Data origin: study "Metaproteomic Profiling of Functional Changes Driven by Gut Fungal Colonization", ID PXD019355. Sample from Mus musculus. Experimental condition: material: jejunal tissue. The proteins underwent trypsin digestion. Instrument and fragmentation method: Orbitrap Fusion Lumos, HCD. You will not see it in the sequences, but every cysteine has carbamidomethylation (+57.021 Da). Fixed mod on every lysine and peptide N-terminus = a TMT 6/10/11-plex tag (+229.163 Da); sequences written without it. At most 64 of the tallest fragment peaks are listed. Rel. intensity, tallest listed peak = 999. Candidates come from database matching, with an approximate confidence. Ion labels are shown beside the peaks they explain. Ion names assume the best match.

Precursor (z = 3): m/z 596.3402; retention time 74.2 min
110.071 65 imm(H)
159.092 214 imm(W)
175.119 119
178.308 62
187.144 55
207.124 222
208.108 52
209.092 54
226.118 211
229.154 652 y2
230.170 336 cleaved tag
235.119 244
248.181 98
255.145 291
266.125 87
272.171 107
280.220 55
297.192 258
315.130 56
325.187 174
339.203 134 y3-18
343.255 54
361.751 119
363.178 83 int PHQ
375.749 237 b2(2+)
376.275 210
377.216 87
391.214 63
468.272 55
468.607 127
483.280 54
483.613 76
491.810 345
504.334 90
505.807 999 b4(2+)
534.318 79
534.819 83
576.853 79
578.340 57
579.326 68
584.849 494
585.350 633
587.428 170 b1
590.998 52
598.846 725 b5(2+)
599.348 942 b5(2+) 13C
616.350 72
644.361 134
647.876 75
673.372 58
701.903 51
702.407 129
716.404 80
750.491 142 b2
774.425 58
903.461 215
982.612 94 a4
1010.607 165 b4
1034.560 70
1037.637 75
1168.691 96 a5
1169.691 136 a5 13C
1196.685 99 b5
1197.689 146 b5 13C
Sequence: KYPYWPHQPI
Certainty: strong
Alternative assignments: none
Modifications: only the fixed ones
Chemical formula: C83[13C]8H129N17[15N]2O18
Share of listed intensity explained: 48%
Backbone bonds with an ion: 5 of 9
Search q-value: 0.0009
Protein match: ATP synthase peripheral stalk subunit d, mitochondrial (Atp5pd, Q9DCX2)
Protein positions: 149-158
Protein's organism: Mus musculus
Peptide ends: one end was not made by the enzyme
Stretches of unproven order: P3-Y4, P6-Q8, P9-I10